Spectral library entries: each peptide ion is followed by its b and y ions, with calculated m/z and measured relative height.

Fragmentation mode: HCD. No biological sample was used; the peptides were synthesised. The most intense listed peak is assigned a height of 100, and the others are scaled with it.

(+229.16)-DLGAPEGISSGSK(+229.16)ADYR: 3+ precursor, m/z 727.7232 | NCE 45
[175.119, 26] y1
[338.182, 100] y2
[345.197, 48] b1
[453.209, 2] y3
[458.281, 14] b2
[515.303, 45] b3
[524.246, 2] y4
[586.340, 49] b4
[683.393, 2] b5
[685.367, 2] y11++
[798.415, 2] y13++
[812.435, 7] b6
[862.444, 8] y15++
[869.457, 12] b7
[922.494, 2] b15++
[968.536, 1] y6
[982.541, 2] b8
[1025.558, 3] y7
[1112.590, 2] y8
[1156.605, 1] b10
[1199.622, 5] y9
[1213.626, 2] b11
[1369.727, 2] y11
[1595.823, 1] y13

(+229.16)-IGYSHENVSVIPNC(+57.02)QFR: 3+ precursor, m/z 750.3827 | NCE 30
[175.119, 8] y1
[322.187, 2] y2
[343.254, 10] b1
[394.219, 27] b5++
[400.276, 2] b2
[411.190, 6] y6++
[450.246, 2] y3
[458.740, 48] b6++
[515.761, 84] b7++
[563.339, 10] b3
[565.296, 30] b8++
[608.812, 20] b9++
[610.277, 2] y4
[650.371, 37] b4
[658.346, 3] b10++
[714.888, 2] b11++
[724.320, 6] y5
[787.430, 9] b5
[821.372, 100] y6
[916.473, 8] b6
[934.456, 34] y7
[1030.516, 4] b7
[1033.525, 20] y8
[1120.557, 51] y9
[1129.584, 2] b8
[1216.616, 2] b9
[1219.625, 11] y10
[1333.668, 14] y11
[1428.768, 2] b11
[1462.711, 5] y12

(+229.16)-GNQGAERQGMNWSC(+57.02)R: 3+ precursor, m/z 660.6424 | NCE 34
[175.119, 93] y1
[287.192, 9] b1
[335.150, 13] y2
[401.235, 20] b2
[422.182, 29] y3
[471.751, 91] b7++
[529.293, 22] b3
[535.781, 20] b8++
[564.291, 13] b9++
[586.315, 42] b4
[597.766, 100] y9++
[608.261, 38] y4
[629.812, 33] b10++
[657.352, 56] b5
[686.833, 100] b11++
[722.304, 31] y5
[726.317, 13] y12++
[779.873, 47] b12++
[786.394, 53] b6
[790.346, 16] y13++
[823.389, 58] b13++
[847.368, 7] y14++
[853.344, 16] y6
[903.404, 56] b14++
[910.366, 49] y7
[1038.424, 33] y8

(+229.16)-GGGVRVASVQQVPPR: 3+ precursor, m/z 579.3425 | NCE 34
[175.119, 33] y1
[185.116, 3] y3++
[272.172, 8] y2
[287.192, 2] b1
[328.706, 42] b5++
[369.224, 61] y3
[378.240, 3] b6++
[401.235, 5] b3
[413.758, 6] b7++
[457.274, 9] b8++
[468.293, 15] y4
[500.303, 8] b4
[506.809, 15] b9++
[570.838, 38] b10++
[596.352, 17] y5
[634.867, 100] b11++
[684.401, 92] b12++
[696.907, 2] y13++
[724.410, 19] y6
[725.418, 8] y14++
[732.928, 4] b13++
[781.454, 7] b14++
[823.478, 7] y7
[910.510, 10] y8
[981.548, 8] y9
[1080.616, 8] y10

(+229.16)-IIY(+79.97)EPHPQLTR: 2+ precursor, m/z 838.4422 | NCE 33
[175.119, 36] y1
[276.167, 13] y2
[343.254, 94] b1
[389.251, 7] y3
[456.338, 33] b2
[614.362, 100] y5
[644.320, 15] b8++
[667.319, 8] y10++
[699.368, 14] b3
[700.862, 8] b9++
[751.421, 7] y6
[828.411, 51] b4
[848.474, 67] y7
[925.463, 8] b5
[977.516, 11] y8
[1062.522, 52] b6
[1220.546, 17] y9
[1333.630, 50] y10

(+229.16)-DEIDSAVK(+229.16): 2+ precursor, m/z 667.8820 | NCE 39
[317.210, 1] y4++
[345.197, 61] b1
[376.276, 90] y1
[474.240, 75] b2
[475.344, 34] y2
[546.381, 21] y3
[587.324, 25] b3
[633.413, 82] y4
[702.351, 100] b4
[748.440, 32] y5
[789.383, 30] b5
[860.420, 41] b6
[861.524, 12] y6
[959.488, 22] b7
[990.567, 14] y7